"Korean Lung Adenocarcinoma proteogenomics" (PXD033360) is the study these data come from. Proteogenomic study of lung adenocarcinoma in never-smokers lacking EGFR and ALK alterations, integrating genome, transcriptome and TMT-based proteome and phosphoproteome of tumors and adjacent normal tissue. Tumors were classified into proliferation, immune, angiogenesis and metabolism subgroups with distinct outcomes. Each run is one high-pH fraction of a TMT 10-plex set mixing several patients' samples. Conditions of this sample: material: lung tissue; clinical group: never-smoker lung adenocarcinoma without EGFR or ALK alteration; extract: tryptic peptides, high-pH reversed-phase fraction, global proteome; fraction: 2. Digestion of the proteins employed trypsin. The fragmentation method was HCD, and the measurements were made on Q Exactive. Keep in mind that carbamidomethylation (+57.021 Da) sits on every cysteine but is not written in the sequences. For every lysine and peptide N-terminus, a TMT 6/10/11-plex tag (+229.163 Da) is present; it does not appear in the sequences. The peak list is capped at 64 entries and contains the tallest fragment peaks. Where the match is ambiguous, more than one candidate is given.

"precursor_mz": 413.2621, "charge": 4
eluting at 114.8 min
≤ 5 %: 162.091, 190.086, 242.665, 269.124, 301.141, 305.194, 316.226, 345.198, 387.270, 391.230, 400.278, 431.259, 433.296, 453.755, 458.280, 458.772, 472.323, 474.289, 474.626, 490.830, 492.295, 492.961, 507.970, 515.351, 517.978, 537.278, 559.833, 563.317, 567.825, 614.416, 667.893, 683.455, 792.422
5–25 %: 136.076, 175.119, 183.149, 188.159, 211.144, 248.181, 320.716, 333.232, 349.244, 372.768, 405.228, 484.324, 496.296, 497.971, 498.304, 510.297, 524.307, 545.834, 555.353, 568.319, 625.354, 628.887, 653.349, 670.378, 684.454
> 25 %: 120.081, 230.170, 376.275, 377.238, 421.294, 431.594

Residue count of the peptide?
9 amino acid residues.

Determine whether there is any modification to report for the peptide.
No modification to report.

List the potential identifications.
#1 FFERPLVRK [99%]

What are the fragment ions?
cleaved tag 230.170
y5(2+) 421.294
imm F 120.081
y1 376.275
b1 377.238
b4(2+) 405.228
b2 524.307
b3 653.349
b6(2+) 510.297
y4(2+) 372.768
a1 349.244
y6(3+) 333.232
y7-NH3(2+) 555.353
a3 625.354
y3(2+) 316.226
b4-NH3 792.422
y2-NH3 515.351
y6-NH3(2+) 490.830
y3-NH3 614.416
b5(2+) 453.755
b7(2+) 559.833